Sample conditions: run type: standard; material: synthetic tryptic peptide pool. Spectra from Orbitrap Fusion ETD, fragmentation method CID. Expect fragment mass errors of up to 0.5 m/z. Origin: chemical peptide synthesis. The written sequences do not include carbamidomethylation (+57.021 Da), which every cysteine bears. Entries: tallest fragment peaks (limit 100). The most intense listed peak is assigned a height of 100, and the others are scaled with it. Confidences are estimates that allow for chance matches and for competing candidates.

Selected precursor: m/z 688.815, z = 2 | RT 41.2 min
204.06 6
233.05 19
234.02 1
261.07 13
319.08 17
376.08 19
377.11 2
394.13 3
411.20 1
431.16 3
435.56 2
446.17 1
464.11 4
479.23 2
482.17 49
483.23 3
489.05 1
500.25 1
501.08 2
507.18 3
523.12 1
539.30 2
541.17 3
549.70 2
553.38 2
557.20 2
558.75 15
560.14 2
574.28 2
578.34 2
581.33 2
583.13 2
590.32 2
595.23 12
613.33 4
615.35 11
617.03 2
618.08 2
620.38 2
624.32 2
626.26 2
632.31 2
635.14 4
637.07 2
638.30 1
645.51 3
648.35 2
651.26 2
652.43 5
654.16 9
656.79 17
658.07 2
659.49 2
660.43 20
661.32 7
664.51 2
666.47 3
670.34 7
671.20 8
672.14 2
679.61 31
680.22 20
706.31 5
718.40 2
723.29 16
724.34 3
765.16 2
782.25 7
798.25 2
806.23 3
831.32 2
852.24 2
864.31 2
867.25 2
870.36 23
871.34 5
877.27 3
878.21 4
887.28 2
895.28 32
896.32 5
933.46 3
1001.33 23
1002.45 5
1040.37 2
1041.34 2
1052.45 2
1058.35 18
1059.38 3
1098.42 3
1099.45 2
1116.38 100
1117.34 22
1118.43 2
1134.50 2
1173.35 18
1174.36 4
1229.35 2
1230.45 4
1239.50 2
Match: FLDMM(+15.99)QIYDGK, 0.99
Formula: C61H93N13O19S2
Calculated monoisotopic mass: 1375.6152 Da
Intensity explained: 72%
Cleavages seen: 10 of 10
Order not shown by the fragments: none
Fragment assignments: 204.06 is y2, 319.08 is y3, 482.17 is y4, 595.23 is y5, 723.29 is y6, 870.36 is y7, 1001.33 is y8, 1116.38 is y9, 558.75 is y9²⁺, 615.35 is y10²⁺, 261.07 is b2, 376.08 is b3, 507.18 is b4, 654.16 is b5, 782.25 is b6, 895.28 is b7, 1058.35 is b8, 1173.35 is b9, 1230.45 is b10, 464.11 is y4-H2O, 706.31 is y6-NH3, 1098.42 is y9-H2O, 765.16 is b6-NH3, 877.27 is b7-H2O, 878.21 is b7-NH3, 233.05 is a2, 679.61 is parent-H2O²⁺, 377.11 is b3 iso1, 483.23 is y4 iso1, 724.34 is y6 iso1, 871.34 is y7 iso1, 896.32 is b7 iso1, 1002.45 is y8 iso1, 1059.38 is b8 iso1, 1117.34 is y9 iso1, 1174.36 is b9 iso1